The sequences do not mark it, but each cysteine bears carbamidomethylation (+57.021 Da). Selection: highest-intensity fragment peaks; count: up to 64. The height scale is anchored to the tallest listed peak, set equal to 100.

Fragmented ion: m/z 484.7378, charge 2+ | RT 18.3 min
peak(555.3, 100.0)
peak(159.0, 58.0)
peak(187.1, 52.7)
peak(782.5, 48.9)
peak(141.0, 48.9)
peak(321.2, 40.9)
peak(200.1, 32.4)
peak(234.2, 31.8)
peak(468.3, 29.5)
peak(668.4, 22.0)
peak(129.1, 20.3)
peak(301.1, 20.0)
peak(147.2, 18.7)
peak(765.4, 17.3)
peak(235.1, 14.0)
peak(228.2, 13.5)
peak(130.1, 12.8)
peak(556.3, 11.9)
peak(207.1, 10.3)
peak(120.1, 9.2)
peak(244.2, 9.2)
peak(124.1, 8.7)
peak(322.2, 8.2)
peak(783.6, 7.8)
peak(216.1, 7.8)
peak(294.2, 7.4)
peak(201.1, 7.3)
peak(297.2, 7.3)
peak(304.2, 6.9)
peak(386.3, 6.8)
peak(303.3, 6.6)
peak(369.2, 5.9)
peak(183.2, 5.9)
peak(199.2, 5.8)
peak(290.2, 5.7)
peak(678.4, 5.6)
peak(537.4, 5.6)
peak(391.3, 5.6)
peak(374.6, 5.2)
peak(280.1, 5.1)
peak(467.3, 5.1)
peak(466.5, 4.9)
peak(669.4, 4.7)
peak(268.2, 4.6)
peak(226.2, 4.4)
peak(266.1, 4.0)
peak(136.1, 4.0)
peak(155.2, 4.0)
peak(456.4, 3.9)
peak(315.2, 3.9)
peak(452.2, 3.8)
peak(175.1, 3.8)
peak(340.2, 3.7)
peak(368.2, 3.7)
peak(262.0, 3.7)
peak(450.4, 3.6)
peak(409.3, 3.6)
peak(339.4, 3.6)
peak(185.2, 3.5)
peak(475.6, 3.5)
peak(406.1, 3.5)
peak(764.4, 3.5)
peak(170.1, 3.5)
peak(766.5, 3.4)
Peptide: GENISFSSK
Probability correct: 99%
Mods: none
Theoretical neutral mass: 967.4611 Da
Mass error: -0.0 ppm
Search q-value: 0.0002
Source protein: Enolase (eno, P57492)
Order taken from the database: G1-E2
Identified fragments:
peak(555.3, 100.0) (y5)
peak(159.0, 58.0) (a2)
peak(187.1, 52.7) (b2)
peak(782.5, 48.9) (y7)
peak(141.0, 48.9) (none)
peak(321.2, 40.9) (y3)
peak(200.1, 32.4) (none)
peak(234.2, 31.8) (y2)
peak(468.3, 29.5) (y4)
peak(668.4, 22.0) (y6)
peak(129.1, 20.3) (y1-H2O)
peak(301.1, 20.0) (b3)
peak(147.2, 18.7) (y1)
peak(765.4, 17.3) (y7-NH3)
peak(235.1, 14.0) (none)
peak(228.2, 13.5) (none)
peak(130.1, 12.8) (none)
peak(556.3, 11.9) (y5 M+1)
peak(207.1, 10.3) (none)
peak(120.1, 9.2) (imm F)
peak(244.2, 9.2) (none)
peak(124.1, 8.7) (none)
peak(322.2, 8.2) (none)
peak(783.6, 7.8) (y7 M+1)
peak(216.1, 7.8) (y2-H2O)
peak(294.2, 7.4) (none)
peak(201.1, 7.3) (none)
peak(297.2, 7.3) (none)
peak(304.2, 6.9) (y3-NH3)
peak(386.3, 6.8) (none)
peak(303.3, 6.6) (none)
peak(369.2, 5.9) (none)
peak(183.2, 5.9) (none)
peak(199.2, 5.8) (none)
peak(290.2, 5.7) (none)
peak(678.4, 5.6) (none)
peak(537.4, 5.6) (y5-H2O)
peak(391.3, 5.6) (none)
peak(374.6, 5.2) (none)
peak(280.1, 5.1) (none)
peak(467.3, 5.1) (none)
peak(466.5, 4.9) (none)
peak(669.4, 4.7) (y6 M+1)
peak(268.2, 4.6) (none)
peak(226.2, 4.4) (none)
peak(266.1, 4.0) (none)
peak(136.1, 4.0) (none)
peak(155.2, 4.0) (none)
peak(456.4, 3.9) (none)
peak(315.2, 3.9) (none)
peak(452.2, 3.8) (none)
peak(175.1, 3.8) (none)
peak(340.2, 3.7) (none)
peak(368.2, 3.7) (none)
peak(262.0, 3.7) (none)
peak(450.4, 3.6) (none)
peak(409.3, 3.6) (none)
peak(339.4, 3.6) (none)
peak(185.2, 3.5) (none)
peak(475.6, 3.5) (none)
peak(406.1, 3.5) (none)
peak(764.4, 3.5) (y7-H2O)
peak(170.1, 3.5) (none)
peak(766.5, 3.4) (y7-NH3 M+1)

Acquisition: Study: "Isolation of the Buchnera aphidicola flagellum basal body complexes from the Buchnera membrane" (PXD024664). Derived from Buchnera aphidicola str. APS (Acyrthosiphon pisum). Tests a procedure to isolate flagellum basal body complexes from the membrane of the aphid endosymbiont Buchnera aphidicola. Samples were taken at five successive purification steps (lysate, pH 10, first spin, third spin, final pellet) and analysed by proteomics to follow the enrichment of flagellum-related proteins. Conditions of this sample: strain: APS (symbiont of Acyrthosiphon pisum); material: Buchnera cells isolated from pea aphids; host: Acyrthosiphon pisum line LSR1, 4th instar. Cleavage enzyme: trypsin. MS used: Orbitrap Fusion. The fragment scans are low resolution (about ±0.5 m/z).